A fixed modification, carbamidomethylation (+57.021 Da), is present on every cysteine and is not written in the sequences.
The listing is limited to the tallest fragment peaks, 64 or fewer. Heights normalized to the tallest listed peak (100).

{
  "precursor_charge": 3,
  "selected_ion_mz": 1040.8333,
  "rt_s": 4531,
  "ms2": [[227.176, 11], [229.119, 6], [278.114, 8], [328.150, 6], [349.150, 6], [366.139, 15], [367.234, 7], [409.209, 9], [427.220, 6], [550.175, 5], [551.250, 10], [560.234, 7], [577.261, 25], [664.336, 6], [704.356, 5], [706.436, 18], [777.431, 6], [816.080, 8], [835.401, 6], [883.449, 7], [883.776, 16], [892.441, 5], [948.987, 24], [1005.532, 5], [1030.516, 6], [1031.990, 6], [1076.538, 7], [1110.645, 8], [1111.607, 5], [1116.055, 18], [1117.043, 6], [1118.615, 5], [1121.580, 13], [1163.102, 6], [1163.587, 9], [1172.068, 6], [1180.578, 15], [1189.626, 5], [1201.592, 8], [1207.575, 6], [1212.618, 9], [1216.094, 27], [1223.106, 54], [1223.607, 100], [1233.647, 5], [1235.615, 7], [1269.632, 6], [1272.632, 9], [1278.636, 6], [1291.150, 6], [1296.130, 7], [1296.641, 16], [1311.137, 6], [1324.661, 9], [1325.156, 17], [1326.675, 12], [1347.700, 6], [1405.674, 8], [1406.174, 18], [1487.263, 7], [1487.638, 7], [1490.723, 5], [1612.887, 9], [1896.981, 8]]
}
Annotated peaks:
ion	m/z
y6	704.356
y7	835.401
y9	1076.538
y10	1189.626
y11	1326.675
y16	1896.981
y16++	948.987
y17++	1030.516
y19++	1116.055
y20++	1180.578
y21++	1216.094
y22++	1272.632
b2	229.119
b5	577.261
y20-NH3++	1172.068
y21-NH3++	1207.575
b5-NH3	560.234
int(YNA)	349.150
Peptide call: DLYNAIAEGNYPSWTVHIQIMTEQQAK
Match probability: 90%
Formula: C139H210N36O44S
Error: -7.7 ppm
Bond coverage: 12 of 26
From protein: Catalase (PSYICH_LOCUS2330, A0A9P0CCJ7)
Protein positions: 261-287
Observed mass: 3119.478 Da

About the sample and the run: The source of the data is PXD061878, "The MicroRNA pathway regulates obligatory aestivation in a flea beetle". The biological material was derived from Psylliodes chrysocephalus. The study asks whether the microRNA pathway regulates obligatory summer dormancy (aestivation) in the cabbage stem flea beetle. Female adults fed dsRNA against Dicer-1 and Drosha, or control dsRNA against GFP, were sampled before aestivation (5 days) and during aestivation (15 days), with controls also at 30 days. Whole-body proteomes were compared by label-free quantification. Recorded for this sample: material: whole body, adult females (pool of 4). Enzymatic digestion was performed using trypsin. Fragmentation by HCD; spectra measured on Q Exactive.